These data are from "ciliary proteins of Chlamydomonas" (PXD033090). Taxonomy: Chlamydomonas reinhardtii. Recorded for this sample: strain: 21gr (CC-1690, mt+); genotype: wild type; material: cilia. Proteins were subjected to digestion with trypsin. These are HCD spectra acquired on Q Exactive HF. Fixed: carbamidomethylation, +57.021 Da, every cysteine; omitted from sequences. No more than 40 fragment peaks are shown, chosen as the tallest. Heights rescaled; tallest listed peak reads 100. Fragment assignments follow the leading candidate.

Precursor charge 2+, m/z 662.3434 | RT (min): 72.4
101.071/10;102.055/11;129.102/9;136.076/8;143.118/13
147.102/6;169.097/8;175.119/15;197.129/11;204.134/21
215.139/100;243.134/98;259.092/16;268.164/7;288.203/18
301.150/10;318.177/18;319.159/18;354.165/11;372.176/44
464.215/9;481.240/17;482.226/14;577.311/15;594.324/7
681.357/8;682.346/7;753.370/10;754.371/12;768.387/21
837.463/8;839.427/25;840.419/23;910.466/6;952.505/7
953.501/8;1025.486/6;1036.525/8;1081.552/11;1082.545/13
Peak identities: 215.139 = a2, 243.134 = b2, 372.176 = b3, 839.427 = y8, 204.134 = y2, 768.387 = y7, 318.177 = y3, 481.240 = y4, 259.092 = int EE, 102.055 = immonium E, 1081.552 = y10, 354.165 = b3-H2O, 301.150 = y3-NH3, 129.102 = y1-H2O, 464.215 = y4-NH3, 681.357 = y6, 953.501 = y9 13C, 136.076 = immonium Y, 952.505 = y9, 594.324 = y5
Candidates: {"LEELASSLYNGK": "firm"}
Formula: C58H94N14O21; Bonds covered: 9 of 11; Precursor neutral mass: 1322.672 Da